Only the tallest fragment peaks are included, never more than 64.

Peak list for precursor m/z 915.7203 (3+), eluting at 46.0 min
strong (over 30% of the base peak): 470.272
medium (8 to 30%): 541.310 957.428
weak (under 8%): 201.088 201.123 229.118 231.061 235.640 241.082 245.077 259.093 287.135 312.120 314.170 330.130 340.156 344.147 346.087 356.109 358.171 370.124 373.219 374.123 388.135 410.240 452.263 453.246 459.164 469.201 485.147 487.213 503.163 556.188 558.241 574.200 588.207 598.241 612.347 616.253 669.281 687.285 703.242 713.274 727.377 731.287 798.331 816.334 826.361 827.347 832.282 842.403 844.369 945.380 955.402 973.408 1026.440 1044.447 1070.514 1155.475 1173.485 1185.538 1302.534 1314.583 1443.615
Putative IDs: {"SAQAEEDLEAEEEEDLDDDAAPPTR": "high"}
Formula: C110H169N29O53
Calculated monoisotopic mass: 2744.1421 Da
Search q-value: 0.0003
Taxon: Verticillium dahliae
Order not fixed by the main ion series: S1-Q3, P23-R25
Identified fragments: 373.219 is y3, 470.272 is y4, 235.640 is y4^2, 541.310 is y5, 612.347 is y6, 727.377 is y7, 842.403 is y8, 957.428 is y9, 1070.514 is y10, 1185.538 is y11, 1314.583 is y12, 1443.615 is y13, 287.135 is b3, 358.171 is b4, 487.213 is b5, 616.253 is b6, 731.287 is b7, 844.369 is b8, 973.408 is b9, 1044.447 is b10, 1173.485 is b11, 1302.534 is b12, 452.263 is y4-18, 453.246 is y4-17, 469.201 is b5-18, 598.241 is b6-18, 713.274 is b7-18, 826.361 is b8-18, 827.347 is b8-17, 955.402 is b9-18, 1026.440 is b10-18, 1155.475 is b11-18, 201.088 is int(AE), 201.123 is int(DL-28), 229.118 is int(DL), 231.061 is int(DD), 241.082 is int(EE-18), 245.077 is int(ED), 259.093 is int(EE), 312.120 is int(AEE-18), 314.170 is int(LEA), 330.130 is int(AEE), 344.147 is int(DLD), 346.087 is int(DDD), 356.109 is int(EED-18), 370.124 is int(EEE-18), 374.123 is int(EED), 388.135 is int(EEE), 503.163 is int(EEED)

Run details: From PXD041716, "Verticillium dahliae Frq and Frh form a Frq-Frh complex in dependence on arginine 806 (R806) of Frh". Sample origin: Verticillium dahliae JR2. Conditions of this sample: strain: JR2; material: mycelium; medium: simulated xylem medium (liquid); time: 2 days. Digest: trypsin. Which instrument and fragmentation? Q Exactive HF and HCD.